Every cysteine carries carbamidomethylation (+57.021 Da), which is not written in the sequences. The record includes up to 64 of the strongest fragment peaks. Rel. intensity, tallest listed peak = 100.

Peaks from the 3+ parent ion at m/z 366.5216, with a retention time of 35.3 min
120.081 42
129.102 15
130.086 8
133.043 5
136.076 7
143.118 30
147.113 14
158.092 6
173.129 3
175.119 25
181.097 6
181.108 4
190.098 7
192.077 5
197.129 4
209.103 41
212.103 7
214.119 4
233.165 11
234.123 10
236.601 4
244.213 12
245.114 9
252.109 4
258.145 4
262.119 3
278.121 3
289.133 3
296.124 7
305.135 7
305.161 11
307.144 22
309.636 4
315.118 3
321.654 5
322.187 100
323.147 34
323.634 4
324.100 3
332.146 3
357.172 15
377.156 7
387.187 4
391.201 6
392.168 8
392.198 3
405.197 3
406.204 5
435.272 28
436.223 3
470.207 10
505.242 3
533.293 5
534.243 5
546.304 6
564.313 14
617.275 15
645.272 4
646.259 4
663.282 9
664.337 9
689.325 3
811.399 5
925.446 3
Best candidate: AHNPNEIFR, 0.99
Modified residues: none
Formula: C48H72N16O14
Monoisotopic mass: 1096.5414 Da
Precursor mass error: +1.4 ppm
Intensity explained: 54%
Bonds covered: 6 of 8
Protein match: 60S ribosomal protein L18a (EHI_035600, C4LXZ0)
Position in protein: 14-22
Observed mass: 1096.543 Da
Order taken from the database: A1-H2, P4-N5
Assigned peaks: 322.187 = y2+, 120.081 = F immonium, 209.103 = b2+, 323.147 = b3+, 435.272 = y3+, 175.119 = y1+, 564.313 = y4+, 305.161 = y2-NH3+, 663.282 = b6+, 212.103 = int(NP), 305.135 = b3-H2O+, 158.092 = y1-NH3+, 546.304 = y4-H2O+, 534.243 = b5+, 645.272 = b6-H2O+, 323.634 = b6-NH3++, 252.109 = int(HN), 646.259 = b6-NH3+, 181.108 = a2+, 332.146 = b6++, 436.223 = y7-H2O++, 505.242 = y8-NH3++

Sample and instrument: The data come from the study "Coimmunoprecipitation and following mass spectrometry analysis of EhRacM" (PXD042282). The specimen is from Entamoeba histolytica HM-1:IMSS. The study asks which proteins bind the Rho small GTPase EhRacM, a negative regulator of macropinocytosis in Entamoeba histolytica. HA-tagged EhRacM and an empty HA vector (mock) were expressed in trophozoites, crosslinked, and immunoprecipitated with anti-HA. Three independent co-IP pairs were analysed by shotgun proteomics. Recorded for this sample: strain: HM-1:IMSS; material: trophozoites; genotype: empty vector (pEhEx-HA mock); treatment: DSP crosslinking; medium: BIS medium; extract: anti-HA co-immunoprecipitation eluate. Enzyme used for proteolysis: trypsin. Data acquired on Orbitrap Fusion Lumos.